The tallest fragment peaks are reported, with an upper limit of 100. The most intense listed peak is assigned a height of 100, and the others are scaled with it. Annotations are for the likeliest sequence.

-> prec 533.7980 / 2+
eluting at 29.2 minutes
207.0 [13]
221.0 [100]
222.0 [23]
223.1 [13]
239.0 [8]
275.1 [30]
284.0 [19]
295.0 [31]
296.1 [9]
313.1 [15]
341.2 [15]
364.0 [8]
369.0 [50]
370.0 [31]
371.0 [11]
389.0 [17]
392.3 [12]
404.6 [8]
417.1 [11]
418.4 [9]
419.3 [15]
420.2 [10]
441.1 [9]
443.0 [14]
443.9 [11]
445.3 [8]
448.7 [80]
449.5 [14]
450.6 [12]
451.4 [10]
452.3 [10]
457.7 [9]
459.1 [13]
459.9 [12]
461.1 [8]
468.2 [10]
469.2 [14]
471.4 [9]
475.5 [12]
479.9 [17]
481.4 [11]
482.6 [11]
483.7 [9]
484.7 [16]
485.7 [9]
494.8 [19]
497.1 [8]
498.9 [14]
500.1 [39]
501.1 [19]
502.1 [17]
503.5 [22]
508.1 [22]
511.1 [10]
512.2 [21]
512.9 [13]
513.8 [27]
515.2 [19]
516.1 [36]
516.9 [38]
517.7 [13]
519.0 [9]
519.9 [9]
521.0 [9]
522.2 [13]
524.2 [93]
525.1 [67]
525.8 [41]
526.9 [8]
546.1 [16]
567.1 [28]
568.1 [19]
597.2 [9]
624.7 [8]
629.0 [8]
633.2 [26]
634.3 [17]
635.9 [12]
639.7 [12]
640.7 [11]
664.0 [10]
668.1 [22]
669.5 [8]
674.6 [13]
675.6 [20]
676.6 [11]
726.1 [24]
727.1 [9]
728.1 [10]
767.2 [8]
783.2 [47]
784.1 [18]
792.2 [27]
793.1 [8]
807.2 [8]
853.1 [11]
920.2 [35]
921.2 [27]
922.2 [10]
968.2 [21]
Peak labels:
- y8^2+, 448.7
- y7, 783.2
- y4, 500.1
- b9, 920.2
- y2, 275.1
- b6, 567.1
- b8, 792.2
- y6, 726.1
- b3, 284.0
- y7 isotope, 784.1
- a4, 313.1
- b4, 341.2
- y6 isotope, 727.1
- b8 isotope, 793.1
- y5, 629.0
- y6^2+, 364.0
Matches:
- GILGPEPQKQ | 0.99
Modified residues: none | Explained intensity: 22% | Cleavages seen: 7 of 9 | Neutral mass: 1065.581 Da | Order not fixed by the main ion series: G1-I2, P7-Q8

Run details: Proteins were cut into peptides with trypsin. Frag. method: CID. Fragment masses are of low resolution, good to about 0.5 m/z.